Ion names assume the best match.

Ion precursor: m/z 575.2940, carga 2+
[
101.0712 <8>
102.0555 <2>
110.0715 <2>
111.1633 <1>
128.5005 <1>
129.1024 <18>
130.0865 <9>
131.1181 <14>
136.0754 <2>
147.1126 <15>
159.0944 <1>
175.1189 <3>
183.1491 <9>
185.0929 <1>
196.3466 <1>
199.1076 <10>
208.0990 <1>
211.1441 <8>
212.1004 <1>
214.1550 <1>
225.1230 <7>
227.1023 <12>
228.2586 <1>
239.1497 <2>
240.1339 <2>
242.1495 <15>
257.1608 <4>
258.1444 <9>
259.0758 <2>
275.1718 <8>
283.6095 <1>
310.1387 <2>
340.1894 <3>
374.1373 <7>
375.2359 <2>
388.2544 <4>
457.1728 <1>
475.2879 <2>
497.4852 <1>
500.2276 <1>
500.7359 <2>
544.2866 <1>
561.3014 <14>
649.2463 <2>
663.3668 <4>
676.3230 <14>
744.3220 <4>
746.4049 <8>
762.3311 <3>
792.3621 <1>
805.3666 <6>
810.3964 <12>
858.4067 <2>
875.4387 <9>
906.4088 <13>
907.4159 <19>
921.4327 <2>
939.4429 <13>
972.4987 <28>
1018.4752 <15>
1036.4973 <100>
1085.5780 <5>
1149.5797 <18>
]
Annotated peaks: 101.07 [imm(Q)]; 102.06 [imm(E)]; 129.10 [y1-H2O+]; 130.09 [y1-NH3+]; 147.11 [y1+]; 183.15 [a2+]; 199.11 [internal PE-CO]; 211.14 [b2+]; 214.16 [internal IQ-CO]; 227.10 [internal PE]; 242.15 [internal IQ]; 257.16 [y2-H2O+]; 258.14 [y2-NH3+]; 275.17 [y2+]; 340.19 [b3+]; 374.14 [internal PEM(ox)]; 388.25 [y3+]; 475.29 [y4+]; 649.25 [internal PEM(ox)TSS]; 663.37 [y6+]; 744.32 [b7-H2O+]; 746.40 [y7-CH4SO+]; 762.33 [b7+]; 810.40 [y7+]; 921.43 [y8-H2O+]; 939.44 [y8+]; 972.50 [y9-CH4SO+]; 1018.48 [y9-H2O+]; 1036.50 [y9+]; 1149.58 [precursor+]
Call: LPEM(ox)TSSIQK
Estimated confidence: confident
Modifications: oxidation on M4; Chemical formula: C48H84N12O18S; Theoretical neutral mass: 1148.5747 Da; Mass error: -1.1 ppm; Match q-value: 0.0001; Species: Danio rerio; Observed mass: 1148.573 Da; Order not fixed by the main ion series: T5-S6

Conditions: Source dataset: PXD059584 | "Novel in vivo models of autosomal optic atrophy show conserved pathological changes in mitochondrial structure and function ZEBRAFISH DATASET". The sample is from Danio rerio. Sample conditions: material: larval heads. The protease here was trypsin. Acquisition was done on Q Exactive. The peak lists were processed by MaxQuant, which moves fragments of known charge to their 1+ m/z.